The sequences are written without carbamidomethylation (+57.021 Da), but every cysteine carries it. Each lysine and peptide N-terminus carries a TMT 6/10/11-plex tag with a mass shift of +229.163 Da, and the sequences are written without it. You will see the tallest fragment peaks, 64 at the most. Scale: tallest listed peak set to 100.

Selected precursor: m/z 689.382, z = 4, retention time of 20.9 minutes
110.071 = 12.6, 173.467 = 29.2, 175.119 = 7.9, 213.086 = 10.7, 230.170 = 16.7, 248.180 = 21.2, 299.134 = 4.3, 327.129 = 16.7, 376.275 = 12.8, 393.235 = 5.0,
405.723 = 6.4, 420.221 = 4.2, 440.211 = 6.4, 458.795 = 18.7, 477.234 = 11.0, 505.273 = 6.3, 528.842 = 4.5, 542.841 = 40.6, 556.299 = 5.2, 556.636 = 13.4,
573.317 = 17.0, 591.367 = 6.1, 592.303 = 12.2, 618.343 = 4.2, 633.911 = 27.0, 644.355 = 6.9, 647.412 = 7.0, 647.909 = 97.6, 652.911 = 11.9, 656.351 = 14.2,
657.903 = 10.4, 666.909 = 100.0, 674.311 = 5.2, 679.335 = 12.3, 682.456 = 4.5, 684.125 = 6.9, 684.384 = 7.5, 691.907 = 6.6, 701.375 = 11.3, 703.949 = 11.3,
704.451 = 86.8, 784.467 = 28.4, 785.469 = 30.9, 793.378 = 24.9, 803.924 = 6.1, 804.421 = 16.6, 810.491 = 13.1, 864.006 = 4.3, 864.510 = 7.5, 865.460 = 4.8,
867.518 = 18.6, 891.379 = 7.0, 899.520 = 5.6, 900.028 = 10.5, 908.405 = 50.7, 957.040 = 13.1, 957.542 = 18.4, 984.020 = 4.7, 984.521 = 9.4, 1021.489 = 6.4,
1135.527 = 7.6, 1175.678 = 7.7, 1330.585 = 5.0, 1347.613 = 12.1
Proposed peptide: SELKPAPILPDNIDNSSTTQR
Confidence: 0.99
Alternatives: none
Monoisotopic mass: 2753.4965 Da
Backbone bonds with an ion: 13 of 20
Protein: MARVEL domain-containing protein (CTHT_0065350, G0SG78)
Taxon: Chaetomium thermophilum
Precursor neutral mass: 2753.499 Da
Matched peaks:
110.071 = 12.6 = ?, 173.467 = 29.2 = ?, 175.119 = 7.9 = y1, 213.086 = 10.7 = int PD, 230.170 = 16.7 = intact tag, 248.180 = 21.2 = ?, 299.134 = 4.3 = ?, 327.129 = 16.7 = int PDN, 376.275 = 12.8 = ?, 393.235 = 5.0 = ?,
405.723 = 6.4 = ?, 420.221 = 4.2 = ?, 440.211 = 6.4 = int LPDN, 458.795 = 18.7 = b4++, 477.234 = 11.0 = ?, 505.273 = 6.3 = y4, 528.842 = 4.5 = ?, 542.841 = 40.6 = b6++, 556.299 = 5.2 = ?, 556.636 = 13.4 = ?,
573.317 = 17.0 = ?, 591.367 = 6.1 = b7++, 592.303 = 12.2 = y5, 618.343 = 4.2 = ?, 633.911 = 27.0 = ?, 644.355 = 6.9 = ?, 647.412 = 7.0 = ?, 647.909 = 97.6 = b8++, 652.911 = 11.9 = ?, 656.351 = 14.2 = ?,
657.903 = 10.4 = ?, 666.909 = 100.0 = ?, 674.311 = 5.2 = y12++, 679.335 = 12.3 = y6, 682.456 = 4.5 = ?, 684.125 = 6.9 = ?, 684.384 = 7.5 = ?, 691.907 = 6.6 = ?, 701.375 = 11.3 = ?, 703.949 = 11.3 = ?,
704.451 = 86.8 = b9++, 784.467 = 28.4 = ?, 785.469 = 30.9 = ?, 793.378 = 24.9 = y7, 803.924 = 6.1 = ?, 804.421 = 16.6 = ?, 810.491 = 13.1 = b11++, 864.006 = 4.3 = ?, 864.510 = 7.5 = ?, 865.460 = 4.8 = ?,
867.518 = 18.6 = b12++, 891.379 = 7.0 = y8-NH3, 899.520 = 5.6 = ?, 900.028 = 10.5 = ?, 908.405 = 50.7 = y8, 957.040 = 13.1 = ?, 957.542 = 18.4 = ?, 984.020 = 4.7 = ?, 984.521 = 9.4 = ?, 1021.489 = 6.4 = y9,
1135.527 = 7.6 = y10, 1175.678 = 7.7 = ?, 1330.585 = 5.0 = y12-NH3, 1347.613 = 12.1 = y12

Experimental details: The sample analysed here came from Thermochaetoides thermophila. The sample: strain: CGMCC 3.17990; material: mycelium; medium: CCM medium; time: 3 days growth; temperature: 30, 50 and 55 °C mixed in one TMT set; fraction: 3. Peptides were generated by digestion with trypsin. Mass spectrometer Q Exactive Plus, fragmentation HCD.